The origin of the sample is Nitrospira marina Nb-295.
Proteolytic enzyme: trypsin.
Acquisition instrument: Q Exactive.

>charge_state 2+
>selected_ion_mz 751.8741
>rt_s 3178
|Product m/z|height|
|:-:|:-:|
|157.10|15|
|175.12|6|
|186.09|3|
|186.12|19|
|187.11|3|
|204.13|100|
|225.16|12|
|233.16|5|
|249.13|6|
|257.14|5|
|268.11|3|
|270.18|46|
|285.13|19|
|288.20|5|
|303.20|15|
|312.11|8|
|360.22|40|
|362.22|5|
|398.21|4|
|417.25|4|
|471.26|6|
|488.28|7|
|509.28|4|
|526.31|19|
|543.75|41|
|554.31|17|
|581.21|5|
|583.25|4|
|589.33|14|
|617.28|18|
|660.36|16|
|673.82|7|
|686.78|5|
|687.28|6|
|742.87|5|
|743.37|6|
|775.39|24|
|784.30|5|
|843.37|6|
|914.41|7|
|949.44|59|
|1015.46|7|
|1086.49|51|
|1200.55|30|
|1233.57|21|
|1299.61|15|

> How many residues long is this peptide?
Peptide length = 14 residues.

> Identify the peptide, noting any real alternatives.
- GILFHC(cam)DATQGVGK: almost certain, 99%

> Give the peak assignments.
* 157.10 = int GV
* 186.09 = int QG
* 186.12 = y2-H2O
* 187.11 = y2-NH3
* 204.13 = y2
* 257.14 = int FH-CO
* 285.13 = int FH
* 303.20 = y3
* 360.22 = y4
* 398.21 = int LFH
* 471.26 = y5-NH3
* 488.28 = y5
* 589.33 = y6
* 660.36 = y7
* 742.87 = precursor-H2O²⁺
* 743.37 = precursor-NH3²⁺
* 775.39 = y8
* 843.37 = b7
* 914.41 = b8
* 1015.46 = b9
* 1200.55 = b11
* 1299.61 = b12